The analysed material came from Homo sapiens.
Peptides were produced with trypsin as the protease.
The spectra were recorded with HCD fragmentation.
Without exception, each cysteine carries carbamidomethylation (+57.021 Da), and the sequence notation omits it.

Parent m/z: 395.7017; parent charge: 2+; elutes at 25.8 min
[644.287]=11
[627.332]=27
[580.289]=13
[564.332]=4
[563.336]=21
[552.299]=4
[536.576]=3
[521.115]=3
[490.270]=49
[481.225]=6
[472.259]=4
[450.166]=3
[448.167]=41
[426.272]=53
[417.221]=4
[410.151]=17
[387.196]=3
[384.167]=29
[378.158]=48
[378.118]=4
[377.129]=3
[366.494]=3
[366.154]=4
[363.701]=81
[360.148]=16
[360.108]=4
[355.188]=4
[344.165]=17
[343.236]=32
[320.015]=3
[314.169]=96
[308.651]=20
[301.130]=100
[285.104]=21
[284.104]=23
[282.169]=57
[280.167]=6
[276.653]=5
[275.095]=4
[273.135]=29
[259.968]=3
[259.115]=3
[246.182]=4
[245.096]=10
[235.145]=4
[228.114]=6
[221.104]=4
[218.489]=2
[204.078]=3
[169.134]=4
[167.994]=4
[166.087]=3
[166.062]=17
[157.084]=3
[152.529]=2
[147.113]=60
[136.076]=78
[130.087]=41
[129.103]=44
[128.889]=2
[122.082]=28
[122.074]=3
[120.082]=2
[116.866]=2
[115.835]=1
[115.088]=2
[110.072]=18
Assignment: YHM[+15.9949]PVK - confident
Mods: oxidation on M3
Elemental formula: C36H55N9O9S
Precursor mass error: +5.7 ppm
Intensity explained: 77%
Protein match: Interleukin-18 receptor accessory protein (IL18RAP, O95256)
Residues: 557-562
Taxon: Homo sapiens
Measured neutral mass: 789.389 Da
Marked peaks:
b2+ 301.130
y5++ 314.169
precursor-CH4SO++ 363.701
imm Y 136.076
y1+ 147.113
y5-CH4SO++ 282.169
y4-CH4SO+ 426.272
y4+ 490.270
y1-H2O+ 129.103
y1-NH3+ 130.087
b3+ 448.167
y3+ 343.236
a2+ 273.135
b3-CH4SO+ 384.167
y5+ 627.332
internal HM[+15.9949] 285.104
y5-CH4SO+ 563.336
imm H 110.072
internal M[+15.9949]PV 344.165
b5-CH4SO+ 580.289
b5+ 644.287
internal M[+15.9949]P 245.096
internal HM[+15.9949]PV 481.225
y2+ 246.182
y4-H2O+ 472.259